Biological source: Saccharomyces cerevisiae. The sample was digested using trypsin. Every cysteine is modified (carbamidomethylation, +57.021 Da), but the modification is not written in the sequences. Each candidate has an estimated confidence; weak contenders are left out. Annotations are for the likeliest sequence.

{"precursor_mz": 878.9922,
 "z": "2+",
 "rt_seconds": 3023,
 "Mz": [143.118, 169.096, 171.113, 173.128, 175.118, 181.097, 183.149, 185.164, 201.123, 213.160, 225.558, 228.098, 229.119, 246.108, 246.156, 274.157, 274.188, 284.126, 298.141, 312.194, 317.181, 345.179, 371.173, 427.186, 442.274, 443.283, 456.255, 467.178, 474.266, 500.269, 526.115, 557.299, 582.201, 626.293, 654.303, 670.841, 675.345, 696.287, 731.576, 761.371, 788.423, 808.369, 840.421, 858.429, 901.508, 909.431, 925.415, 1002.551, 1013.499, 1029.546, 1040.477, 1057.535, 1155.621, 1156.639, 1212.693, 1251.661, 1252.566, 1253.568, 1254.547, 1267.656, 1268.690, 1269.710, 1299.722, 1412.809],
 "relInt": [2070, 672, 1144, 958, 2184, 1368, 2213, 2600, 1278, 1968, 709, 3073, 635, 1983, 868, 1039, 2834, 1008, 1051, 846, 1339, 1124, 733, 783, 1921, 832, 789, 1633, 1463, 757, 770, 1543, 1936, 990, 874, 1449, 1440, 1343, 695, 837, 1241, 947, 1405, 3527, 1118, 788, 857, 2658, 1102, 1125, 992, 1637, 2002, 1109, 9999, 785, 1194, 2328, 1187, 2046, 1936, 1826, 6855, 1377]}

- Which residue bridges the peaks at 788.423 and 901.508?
  Taking the difference yields 113.085, in agreement with leucine or isoleucine (L/I), residue mass 113.084.

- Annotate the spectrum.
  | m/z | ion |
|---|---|
| 175.12 | y1 +R |
| 274.19 | y2 +V |
| 675.35 | y6 |
| 788.42 | y7 +L |
| 901.51 | y8 +I |
| 1002.55 | y9 +T |
| 1212.69 | y11 +PI |
| 1299.72 | y12 +S |
| 1412.81 | y13 +L |
| 246.11 | b3 +SSA |
| 345.18 | b4 +V |
| 228.10 | b3-H2O |
| 317.18 | a4 |

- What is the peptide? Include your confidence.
  SSAVLSPITILSAQDVR
Reliability: 99%
Other possibilities: nothing close

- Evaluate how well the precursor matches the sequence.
  The computed m/z is 878.9938; the error is therefore -1.8 ppm.

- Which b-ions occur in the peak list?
  b3 and b4.

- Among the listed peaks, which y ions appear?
  y1, y2, y6, y7, y8, y9, y11, y12 and y13.